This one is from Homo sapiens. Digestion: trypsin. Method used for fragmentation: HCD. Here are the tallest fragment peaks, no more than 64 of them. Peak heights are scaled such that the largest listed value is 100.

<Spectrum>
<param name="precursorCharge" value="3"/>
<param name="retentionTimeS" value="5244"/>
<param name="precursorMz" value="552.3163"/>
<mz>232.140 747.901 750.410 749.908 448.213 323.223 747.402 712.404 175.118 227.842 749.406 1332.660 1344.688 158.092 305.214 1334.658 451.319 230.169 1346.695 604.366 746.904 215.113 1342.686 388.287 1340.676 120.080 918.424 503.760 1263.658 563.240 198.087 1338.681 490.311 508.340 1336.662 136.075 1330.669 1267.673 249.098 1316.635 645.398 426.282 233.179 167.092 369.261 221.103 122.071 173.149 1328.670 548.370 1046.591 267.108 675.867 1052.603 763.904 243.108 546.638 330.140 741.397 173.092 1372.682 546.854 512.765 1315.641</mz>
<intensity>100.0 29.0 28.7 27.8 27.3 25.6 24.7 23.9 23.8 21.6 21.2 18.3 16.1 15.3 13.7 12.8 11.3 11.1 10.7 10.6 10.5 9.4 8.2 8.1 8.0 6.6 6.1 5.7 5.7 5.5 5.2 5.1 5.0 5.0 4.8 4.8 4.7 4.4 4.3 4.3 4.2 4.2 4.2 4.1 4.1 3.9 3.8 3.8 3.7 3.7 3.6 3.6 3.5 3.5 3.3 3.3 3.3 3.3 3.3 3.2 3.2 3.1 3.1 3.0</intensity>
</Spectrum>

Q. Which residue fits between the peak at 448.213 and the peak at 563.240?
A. Between the peaks lies a gap of 115.027, matching aspartate (D), for which the residue mass is 115.027.

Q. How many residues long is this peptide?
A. 9 residues long.

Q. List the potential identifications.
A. (tmtpro)-K(tmtpro)NQLDTN(deam)GR
How sure: very strong

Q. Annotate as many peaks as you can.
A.
m/z 158.092: y1-NH3
m/z 175.118: y1
m/z 215.113: y2-NH3
m/z 232.140: y2
m/z 305.214: cleaved tag
m/z 330.140: y3-NH3
m/z 369.261: b1²⁺
m/z 426.282: b2²⁺
m/z 448.213: y4
m/z 490.311: b3²⁺
m/z 546.638: parent-NH3³⁺
m/z 546.854: b4²⁺
m/z 563.240: y5
m/z 604.366: b5²⁺
m/z 712.404: b7²⁺
m/z 918.424: y8

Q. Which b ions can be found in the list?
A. b1, b2, b3, b4, b5 and b7.

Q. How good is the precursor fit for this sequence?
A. The computed m/z is 552.3171; the error is therefore -1.5 ppm.

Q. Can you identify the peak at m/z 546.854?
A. m/z 546.854 corresponds to b4²⁺, i.e. the first 4 residues (KNQL), charge 2+.

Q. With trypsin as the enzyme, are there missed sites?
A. Missed cleavage count: 1; located after K1.